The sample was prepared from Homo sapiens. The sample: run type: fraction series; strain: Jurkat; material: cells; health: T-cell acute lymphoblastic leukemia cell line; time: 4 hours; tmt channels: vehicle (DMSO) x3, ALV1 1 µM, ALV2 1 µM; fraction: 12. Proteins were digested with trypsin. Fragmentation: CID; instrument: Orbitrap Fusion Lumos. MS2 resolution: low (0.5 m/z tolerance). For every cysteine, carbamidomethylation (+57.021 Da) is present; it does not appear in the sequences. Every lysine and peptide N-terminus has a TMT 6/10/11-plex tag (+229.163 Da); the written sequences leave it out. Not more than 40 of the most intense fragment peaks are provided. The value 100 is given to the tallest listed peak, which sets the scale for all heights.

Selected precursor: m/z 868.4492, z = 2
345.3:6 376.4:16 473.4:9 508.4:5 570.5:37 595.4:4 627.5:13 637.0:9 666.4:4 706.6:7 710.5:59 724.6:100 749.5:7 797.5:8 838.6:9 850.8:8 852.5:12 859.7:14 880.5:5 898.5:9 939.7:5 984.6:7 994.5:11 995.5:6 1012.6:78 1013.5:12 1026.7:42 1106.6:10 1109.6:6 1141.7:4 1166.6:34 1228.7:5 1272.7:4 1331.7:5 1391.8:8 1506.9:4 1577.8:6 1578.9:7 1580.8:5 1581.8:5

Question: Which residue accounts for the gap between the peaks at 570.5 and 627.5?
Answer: It works out to 57.0, which fits glycine (G) (residue mass 57.0).

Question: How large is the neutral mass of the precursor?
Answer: Using (m/z − 1.00728) × 2, the mass is 1734.884 Da.

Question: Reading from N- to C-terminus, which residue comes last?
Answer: Lysine, written K.

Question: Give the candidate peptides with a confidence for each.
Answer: DYSDSTNPGPPK
Confidence: 99%
Lower-ranked matches: none close

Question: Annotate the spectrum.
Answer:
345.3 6 b1+
376.4 16 y1+
473.4 9 y2+
508.4 5 b2+
570.5 37 y3+
595.4 4 b3+
627.5 13 y4+
637.0 9 ?
666.4 4 ?
706.6 7 y5-H2O+
710.5 59 b4+
724.6 100 y5+
749.5 7 ?
797.5 8 b5+
838.6 9 y6+
850.8 8 ?
852.5 12 ?
859.7 14 p-H2O++
880.5 5 b6-H2O+
898.5 9 b6+
939.7 5 y7+
984.6 7 a7+
994.5 11 b7-H2O+
995.5 6 ?
1012.6 78 b7+
1013.5 12 b7+ iso1
1026.7 42 y8+
1106.6 10 ?
1109.6 6 b8+
1141.7 4 y9+
1166.6 34 b9+
1228.7 5 y10+
1272.7 4 ?
1331.7 5 ?
1391.8 8 y11+
1506.9 4 ?
1577.8 6 ?
1578.9 7 ?
1580.8 5 ?
1581.8 5 ?

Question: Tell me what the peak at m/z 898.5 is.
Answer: It is b6+ at m/z 898.5: the first 6 residues (DYSDST), charge 1+.